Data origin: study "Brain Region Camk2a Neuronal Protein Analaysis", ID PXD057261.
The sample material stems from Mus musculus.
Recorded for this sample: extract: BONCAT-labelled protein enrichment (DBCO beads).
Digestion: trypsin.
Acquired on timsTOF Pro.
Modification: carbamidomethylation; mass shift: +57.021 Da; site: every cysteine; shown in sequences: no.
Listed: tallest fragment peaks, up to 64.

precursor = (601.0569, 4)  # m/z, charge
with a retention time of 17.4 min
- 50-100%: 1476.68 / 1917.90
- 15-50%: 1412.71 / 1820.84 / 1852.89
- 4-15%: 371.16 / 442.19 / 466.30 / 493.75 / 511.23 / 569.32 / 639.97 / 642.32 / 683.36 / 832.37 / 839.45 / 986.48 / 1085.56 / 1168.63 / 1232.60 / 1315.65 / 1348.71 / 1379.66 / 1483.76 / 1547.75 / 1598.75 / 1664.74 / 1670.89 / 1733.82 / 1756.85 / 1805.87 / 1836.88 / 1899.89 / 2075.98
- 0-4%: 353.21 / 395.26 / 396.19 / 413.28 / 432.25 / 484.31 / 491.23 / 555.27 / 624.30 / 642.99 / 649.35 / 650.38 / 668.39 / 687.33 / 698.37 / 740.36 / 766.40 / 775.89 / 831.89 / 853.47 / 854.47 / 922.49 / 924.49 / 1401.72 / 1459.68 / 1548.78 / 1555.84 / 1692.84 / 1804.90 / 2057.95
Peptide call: VEEPSKYGVVVCEADTGRIHR
Certainty: 0.90
Chemical formula: C102H165N31O34S | Calculated monoisotopic mass: 2400.1856 Da | Protein match: Mannose-1-phosphate guanylyltransferase catalytic subunit beta (Gmppb, Q8BTZ7) | Protein positions: 138-158 | Protein's organism: Mus musculus | Neutral mass: 2400.198 Da | Residues the ladder does not order: V1-V9, V10-A14, T16-G17, R18-R21
Labelled peaks: {"831.89": "b15^2", "854.47": "y7", "1412.71": "y12", "1459.68": "b13-17", "1547.75": "b14", "1820.84": "b17"}